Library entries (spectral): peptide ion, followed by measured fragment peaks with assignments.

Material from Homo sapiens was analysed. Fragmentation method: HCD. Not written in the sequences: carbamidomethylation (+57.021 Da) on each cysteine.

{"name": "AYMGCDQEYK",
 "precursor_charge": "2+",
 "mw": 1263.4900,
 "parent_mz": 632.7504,
 "data": [[91.055,3],[102.055,5,"imm(E)"],[104.053,28,"imm(M)"],[110.071,7],[119.049,3],[129.102,8,"y1-18"],[130.086,4,"y1-17"],[133.043,3,"imm(C(cam))"],[136.075,97,"imm(Y)"],[147.112,13,"y1"],[150.058,9],[156.076,19],[189.068,3,"internal MG"],[193.097,3],[207.112,100,"a2"],[213.100,5],[217.082,3],[219.112,6],[221.092,5],[235.107,44,"b2"],[243.133,5],[245.075,4],[261.089,9],[267.115,7],[310.150,36],[310.176,7,"y2"],[336.118,7],[421.210,3,"y3-18"],[439.217,4,"y3"],[464.126,3,"internal MGCD"],[515.699,5,"y8^2"],[550.250,4,"y4-17"],[567.276,5,"y4"],[634.359,8],[682.304,6,"y5"],[711.337,3],[798.371,3],[842.331,8,"y6"],[899.353,51,"y7"],[1030.394,29,"y8"]]}
Confidence in the match: very high

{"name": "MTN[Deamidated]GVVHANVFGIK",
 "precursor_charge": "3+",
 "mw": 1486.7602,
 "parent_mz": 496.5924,
 "data": [[104.053,51,"imm(M)"],[110.071,21,"imm(H)"],[120.081,100,"imm(F)"],[129.102,44,"y1-18"],[130.086,38,"y1-17"],[136.075,39],[145.096,27],[147.112,52,"y1"],[157.133,18],[160.079,48],[169.133,9],[173.092,18],[175.118,17],[176.106,32],[185.128,12],[197.128,21],[199.180,14],[205.100,20,"a2"],[215.138,12],[221.128,20],[231.113,11],[233.095,12,"b2"],[260.196,15,"y2"],[272.124,9,"internal N[Deamidated]GV"],[303.601,9],[317.218,10,"y3"],[443.248,21,"y8^2"],[492.784,12,"y9^2"],[570.825,13,"y11^2"],[582.356,11],[619.328,10],[628.342,28,"y12^2"],[678.865,17,"y13^2"],[690.331,23],[712.358,11],[748.437,15,"y7"],[749.430,11],[885.491,28,"y8"],[890.445,17],[984.555,10,"y9"]]}
Confidence in the match: very high

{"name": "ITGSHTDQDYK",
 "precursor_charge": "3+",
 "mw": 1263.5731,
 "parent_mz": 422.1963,
 "data": [[110.071,37,"imm(H)"],[112.051,5],[120.081,7],[129.102,53,"y1-18"],[130.086,26,"y1-17"],[136.075,35,"imm(Y)"],[142.122,16],[147.112,48,"y1"],[159.076,6,"internal TG"],[175.119,4],[187.144,28,"a2"],[215.138,13,"b2"],[221.127,13],[225.098,5,"internal SH"],[292.165,10,"y2-18"],[310.175,100,"y2"],[353.179,4],[355.171,6],[359.180,7],[365.156,4],[383.165,9,"internal TGSH"],[414.209,14],[425.203,4,"y3"],[444.697,10,"y7-18^2"],[453.700,19,"y7^2"],[484.216,5],[488.211,4,"y8-18^2"],[516.722,7,"y9-18^2"],[525.728,19,"y9^2"],[553.249,6],[567.246,16,"y10-18^2"],[576.251,56,"y10^2"],[597.224,9],[599.238,6],[668.287,6,"y5"],[723.268,7],[741.277,12],[769.335,20,"y6"],[824.314,8],[842.323,30]]}
Confidence in the match: very high

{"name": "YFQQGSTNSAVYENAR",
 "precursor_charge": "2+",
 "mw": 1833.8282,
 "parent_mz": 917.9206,
 "data": [[129.102,6],[136.075,20,"imm(Y)"],[147.112,8],[175.118,20,"y1"],[240.095,6],[257.122,15,"internal QQ"],[276.133,8,"internal FQ"],[283.144,42,"a2"],[306.118,6],[311.137,14,"b2"],[324.128,23],[360.194,8,"y3"],[439.192,19,"b3"],[478.776,8],[489.238,17,"y4"],[640.333,100],[652.304,62,"y5"],[659.293,8],[744.873,15],[751.369,19,"y6"],[753.845,26,"y14-18^2"],[822.409,25,"y7"],[830.360,29],[855.397,7],[909.435,26,"y8"],[929.428,19],[956.541,36],[1023.475,28,"y9"],[1028.487,17],[1124.531,20,"y10"],[1211.569,25,"y11"],[1212.548,15],[1261.583,7],[1268.584,64,"y12"],[1270.572,8],[1279.624,48],[1379.601,7,"y13-17"],[1396.643,36,"y13"],[1476.659,88],[1524.685,7,"y14"]]}
Confidence in the match: very high